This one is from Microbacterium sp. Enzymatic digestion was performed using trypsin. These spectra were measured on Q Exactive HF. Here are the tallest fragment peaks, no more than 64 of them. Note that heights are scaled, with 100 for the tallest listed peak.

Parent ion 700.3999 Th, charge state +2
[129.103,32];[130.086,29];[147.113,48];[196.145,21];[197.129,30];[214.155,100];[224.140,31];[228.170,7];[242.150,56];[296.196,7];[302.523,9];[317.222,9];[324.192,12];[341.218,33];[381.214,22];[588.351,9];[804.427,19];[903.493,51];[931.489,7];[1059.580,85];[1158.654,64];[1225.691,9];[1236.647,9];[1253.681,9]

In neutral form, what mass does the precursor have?
1398.785 Da, i.e. (m/z − 1.00728) × 2.

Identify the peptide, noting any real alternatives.
#1 QLVGVVTDRDAVK (0.99)

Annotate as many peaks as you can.
- 129.103: y1-H2O
- 130.086: y1-NH3
- 147.113: y1
- 214.155: a2
- 224.140: b2-H2O
- 228.170: y2-H2O
- 242.150: b2
- 317.222: y3
- 324.192: b3-NH3
- 341.218: b3
- 381.214: b4-NH3
- 588.351: y5
- 804.427: y7
- 903.493: y8
- 1059.580: y10
- 1158.654: y11
- 1225.691: a12
- 1236.647: b12-NH3
- 1253.681: b12